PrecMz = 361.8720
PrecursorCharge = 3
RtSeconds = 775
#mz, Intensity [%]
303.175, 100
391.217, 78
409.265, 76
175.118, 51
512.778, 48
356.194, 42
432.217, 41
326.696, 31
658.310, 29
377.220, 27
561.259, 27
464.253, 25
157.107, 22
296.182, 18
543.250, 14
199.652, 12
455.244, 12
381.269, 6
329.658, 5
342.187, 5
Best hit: RRLPQ[Deamidated]EQR
Confidence: tentative
Next best: RRLQ[Deamidated]PEQR [doubtful]
Fragment annotation for the leading candidate: [(157.107, "b2++"), (175.118, "y1"), (296.182, "b2-NH3"), (303.175, "y2"), (326.696, "b5++"), (329.658, "y5++"), (356.194, "prec-NH3+++"), (391.217, "b6++"), (409.265, "b3-NH3"), (432.217, "y3"), (455.244, "b7++"), (464.253, "y7++"), (543.250, "y4-H2O"), (561.259, "y4"), (658.310, "y5")]

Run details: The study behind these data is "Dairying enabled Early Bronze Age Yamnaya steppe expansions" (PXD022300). Recorded for this sample: organism: Homo sapiens; material: dental calculus (ancient). Proteolysis: trypsin. The data come from Q Exactive HF.